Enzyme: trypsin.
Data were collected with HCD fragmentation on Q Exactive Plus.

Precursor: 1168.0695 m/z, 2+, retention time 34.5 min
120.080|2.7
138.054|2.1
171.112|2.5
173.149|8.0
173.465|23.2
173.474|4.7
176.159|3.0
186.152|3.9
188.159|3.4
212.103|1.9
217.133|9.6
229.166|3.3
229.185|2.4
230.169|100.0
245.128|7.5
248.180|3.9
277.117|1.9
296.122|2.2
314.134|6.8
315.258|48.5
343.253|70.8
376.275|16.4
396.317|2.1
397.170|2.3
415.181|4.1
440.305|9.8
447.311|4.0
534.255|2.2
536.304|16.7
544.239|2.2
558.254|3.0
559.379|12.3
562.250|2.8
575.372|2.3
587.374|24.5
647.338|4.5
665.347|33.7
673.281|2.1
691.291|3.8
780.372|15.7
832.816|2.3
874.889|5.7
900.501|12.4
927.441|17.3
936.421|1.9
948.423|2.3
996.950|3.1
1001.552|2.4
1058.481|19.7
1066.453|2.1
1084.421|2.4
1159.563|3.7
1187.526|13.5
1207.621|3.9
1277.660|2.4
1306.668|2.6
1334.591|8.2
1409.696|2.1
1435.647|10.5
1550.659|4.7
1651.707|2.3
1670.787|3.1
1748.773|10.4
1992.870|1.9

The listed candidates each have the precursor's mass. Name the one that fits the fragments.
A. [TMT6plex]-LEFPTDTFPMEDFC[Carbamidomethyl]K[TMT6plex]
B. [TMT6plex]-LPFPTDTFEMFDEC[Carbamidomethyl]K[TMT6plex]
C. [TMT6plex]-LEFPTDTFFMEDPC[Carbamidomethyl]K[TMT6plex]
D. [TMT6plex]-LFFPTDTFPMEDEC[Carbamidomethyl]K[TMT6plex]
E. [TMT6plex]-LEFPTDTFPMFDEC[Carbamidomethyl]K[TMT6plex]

Choice B ([TMT6plex]-LPFPTDTFEMFDEC[Carbamidomethyl]K[TMT6plex]). Count the b and y ions that match: 8 for A, 23 for B, 5 for C, 8 for D and 11 for E.

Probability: 99%
Peak labels: {"y1": 376.275, "y2": 536.304, "y3": 665.347, "y4": 780.372, "y5": 927.441, "y6": 1058.481, "y7": 1187.526, "y8": 1334.591, "y9": 1435.647, "y10": 1550.659, "y11": 1651.707, "y12": 1748.773, "y12++": 874.889, "y13++": 948.423, "y14": 1992.870, "y14++": 996.950, "b1": 343.253, "b2": 440.305, "b3": 587.374, "b6": 900.501, "b7": 1001.552, "b9": 1277.660, "b12": 1670.787, "y3-H2O": 647.338, "a1": 315.258, "a3": 559.379, "p-NH3++": 1159.563, "int(PF-CO)": 217.133, "int(PF)": 245.128, "int(FE)": 277.117, "int(PTD-H2O)": 296.122, "int(PTD)": 314.134, "int(PTDT)": 415.181, "int(PFPTD)": 558.254, "int(PTDTF)": 562.250, "int(PTDTFE)": 691.291, "immonium F": 120.080, "whole tag": 230.169}